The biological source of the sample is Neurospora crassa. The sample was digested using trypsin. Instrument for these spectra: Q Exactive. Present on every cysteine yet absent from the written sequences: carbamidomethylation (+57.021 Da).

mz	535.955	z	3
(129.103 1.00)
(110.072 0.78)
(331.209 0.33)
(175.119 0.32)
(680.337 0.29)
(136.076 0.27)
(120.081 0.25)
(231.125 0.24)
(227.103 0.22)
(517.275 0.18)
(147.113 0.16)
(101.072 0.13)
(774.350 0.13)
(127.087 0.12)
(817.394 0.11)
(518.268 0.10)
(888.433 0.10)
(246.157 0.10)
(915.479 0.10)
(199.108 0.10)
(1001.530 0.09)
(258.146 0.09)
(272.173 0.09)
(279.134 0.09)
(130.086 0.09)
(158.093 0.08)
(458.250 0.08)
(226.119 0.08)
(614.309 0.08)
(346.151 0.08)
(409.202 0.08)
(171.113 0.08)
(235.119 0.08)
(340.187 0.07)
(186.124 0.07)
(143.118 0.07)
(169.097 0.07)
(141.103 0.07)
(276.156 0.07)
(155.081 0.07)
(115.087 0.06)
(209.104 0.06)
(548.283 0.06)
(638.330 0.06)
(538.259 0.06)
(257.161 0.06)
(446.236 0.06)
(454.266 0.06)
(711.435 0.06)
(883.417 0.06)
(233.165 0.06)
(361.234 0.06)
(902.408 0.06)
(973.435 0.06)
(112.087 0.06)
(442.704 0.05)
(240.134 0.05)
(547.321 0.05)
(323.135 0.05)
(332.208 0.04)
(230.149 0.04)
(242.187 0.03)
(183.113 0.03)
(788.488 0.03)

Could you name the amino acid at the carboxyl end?
Arginine (R).

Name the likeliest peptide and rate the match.
LKHPEIAHYADVGR, very high, 99%

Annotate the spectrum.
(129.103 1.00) ?
(110.072 0.78) imm H
(331.209 0.33) y3
(175.119 0.32) y1
(680.337 0.29) y6
(136.076 0.27) imm Y
(120.081 0.25) ?
(231.125 0.24) ?
(227.103 0.22) ?
(517.275 0.18) y5
(147.113 0.16) ?
(101.072 0.13) ?
(774.350 0.13) ?
(127.087 0.12) ?
(817.394 0.11) y7
(518.268 0.10) ?
(888.433 0.10) y8
(246.157 0.10) ?
(915.479 0.10) ?
(199.108 0.10) ?
(1001.530 0.09) ?
(258.146 0.09) ?
(272.173 0.09) ?
(279.134 0.09) ?
(130.086 0.09) ?
(158.093 0.08) y1-NH3
(458.250 0.08) ?
(226.119 0.08) ?
(614.309 0.08) y11^2+
(346.151 0.08) ?
(409.202 0.08) y7^2+
(171.113 0.08) ?
(235.119 0.08) ?
(340.187 0.07) int(PEI)
(186.124 0.07) ?
(143.118 0.07) ?
(169.097 0.07) ?
(141.103 0.07) ?
(276.156 0.07) ?
(155.081 0.07) ?
(115.087 0.06) ?
(209.104 0.06) ?
(548.283 0.06) int(PEIAH)
(638.330 0.06) b11^2+
(538.259 0.06) ?
(257.161 0.06) ?
(446.236 0.06) y4
(454.266 0.06) ?
(711.435 0.06) ?
(883.417 0.06) ?
(233.165 0.06) ?
(361.234 0.06) b3-H2O
(902.408 0.06) ?
(973.435 0.06) ?
(112.087 0.06) imm R-NH3
(442.704 0.05) ?
(240.134 0.05) ?
(547.321 0.05) ?
(323.135 0.05) ?
(332.208 0.04) ?
(230.149 0.04) ?
(242.187 0.03) b2
(183.113 0.03) ?
(788.488 0.03) ?

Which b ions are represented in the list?
b2 and b11.

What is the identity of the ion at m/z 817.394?
For m/z 817.394, the assignment is y7: the last 7 residues (HYADVGR), charge 1+.

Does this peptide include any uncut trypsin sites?
The chain stayed uncut after K2, which makes 1.